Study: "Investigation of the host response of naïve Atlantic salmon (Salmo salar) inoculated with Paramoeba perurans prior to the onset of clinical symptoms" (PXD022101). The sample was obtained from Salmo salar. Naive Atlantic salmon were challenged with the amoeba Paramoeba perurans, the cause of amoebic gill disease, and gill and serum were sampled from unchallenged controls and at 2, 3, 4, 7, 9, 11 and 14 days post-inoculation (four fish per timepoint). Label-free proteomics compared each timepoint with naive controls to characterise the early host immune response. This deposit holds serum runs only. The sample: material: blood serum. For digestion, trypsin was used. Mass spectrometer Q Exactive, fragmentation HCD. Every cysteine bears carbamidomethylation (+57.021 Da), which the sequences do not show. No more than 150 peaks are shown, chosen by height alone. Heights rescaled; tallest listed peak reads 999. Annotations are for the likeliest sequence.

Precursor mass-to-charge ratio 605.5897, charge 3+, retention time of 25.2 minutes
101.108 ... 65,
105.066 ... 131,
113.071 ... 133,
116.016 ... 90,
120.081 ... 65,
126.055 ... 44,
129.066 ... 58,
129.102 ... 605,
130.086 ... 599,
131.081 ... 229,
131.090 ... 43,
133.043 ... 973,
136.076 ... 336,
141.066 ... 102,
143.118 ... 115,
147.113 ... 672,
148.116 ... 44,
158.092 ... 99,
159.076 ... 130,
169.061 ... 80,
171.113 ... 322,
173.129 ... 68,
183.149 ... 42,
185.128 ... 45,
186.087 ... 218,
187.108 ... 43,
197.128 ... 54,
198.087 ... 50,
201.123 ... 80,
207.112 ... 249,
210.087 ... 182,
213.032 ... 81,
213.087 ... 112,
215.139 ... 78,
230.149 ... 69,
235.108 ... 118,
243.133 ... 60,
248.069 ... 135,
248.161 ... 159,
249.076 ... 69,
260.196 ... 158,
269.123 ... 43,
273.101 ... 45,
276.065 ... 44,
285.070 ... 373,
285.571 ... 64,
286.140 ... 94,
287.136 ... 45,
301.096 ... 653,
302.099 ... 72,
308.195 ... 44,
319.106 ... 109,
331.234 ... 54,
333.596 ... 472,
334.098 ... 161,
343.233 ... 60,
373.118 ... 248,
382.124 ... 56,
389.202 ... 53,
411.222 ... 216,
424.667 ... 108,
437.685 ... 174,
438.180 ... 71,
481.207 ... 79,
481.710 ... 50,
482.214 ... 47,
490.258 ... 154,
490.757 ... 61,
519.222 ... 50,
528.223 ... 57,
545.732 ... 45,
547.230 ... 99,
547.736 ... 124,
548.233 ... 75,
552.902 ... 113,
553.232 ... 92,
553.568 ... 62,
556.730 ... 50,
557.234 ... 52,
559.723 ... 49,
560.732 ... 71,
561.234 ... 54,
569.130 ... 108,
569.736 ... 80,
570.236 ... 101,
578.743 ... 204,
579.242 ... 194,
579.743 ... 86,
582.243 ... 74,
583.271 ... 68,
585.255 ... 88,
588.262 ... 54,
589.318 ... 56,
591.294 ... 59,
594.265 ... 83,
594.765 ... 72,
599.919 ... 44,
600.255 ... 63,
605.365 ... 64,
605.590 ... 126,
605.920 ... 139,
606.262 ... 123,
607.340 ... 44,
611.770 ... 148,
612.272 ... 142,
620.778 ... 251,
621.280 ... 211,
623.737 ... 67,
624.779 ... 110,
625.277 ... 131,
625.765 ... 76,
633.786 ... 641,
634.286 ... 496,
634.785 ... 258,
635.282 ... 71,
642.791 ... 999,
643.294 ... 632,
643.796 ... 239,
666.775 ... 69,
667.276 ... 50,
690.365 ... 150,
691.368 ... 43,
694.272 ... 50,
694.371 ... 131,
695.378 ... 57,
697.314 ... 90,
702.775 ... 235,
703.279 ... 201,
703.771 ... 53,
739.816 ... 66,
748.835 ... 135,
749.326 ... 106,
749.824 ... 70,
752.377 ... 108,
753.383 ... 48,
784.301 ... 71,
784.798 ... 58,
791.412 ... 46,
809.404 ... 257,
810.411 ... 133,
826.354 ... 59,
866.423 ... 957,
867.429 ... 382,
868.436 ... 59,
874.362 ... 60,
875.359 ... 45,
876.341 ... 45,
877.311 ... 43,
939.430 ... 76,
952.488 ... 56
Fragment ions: 101.11: Imm-K, 129.10: y1-H2O, 130.09: y1-NH3, 131.08: a2, 131.09: y1-NH3+i, 133.04: Imm-C(cam), 136.08: Imm-Y, 141.07: b2-H2O, 147.11: y1, 148.12: y1+i, 159.08: b2, 230.15: y2-H2O, 248.16: y2, 301.10: b3-H2O, 302.10: b3-H2O+i, 308.20: int(PPI), 319.11: b3, 411.22: y3, 552.90: y14(3+), 553.23: y14(3+)+i, 553.57: y14(3+)+2i, 569.13: b5, 583.27: y5, 599.92: parent-NH3(3+), 600.26: parent-NH3(3+)+i, 605.59: parent(3+), 605.92: parent(3+)+i, 697.31: y6, 739.82: y13-H2O(2+), 748.84: y13(2+), 826.35: y7, 939.43: y8
Peptide: ASCPDPPIIENGDYTK + a calcium ion in place of two protons (+37.947 Da) (site open)
P(correct): 0.90
Other possibilities: nothing close
Protein match: Complement factor H (LOC106595673, A0ABM3CBC1) | Protein positions: 695-710 | Taxon: Salmo salar | Precursor neutral mass: 1813.747 Da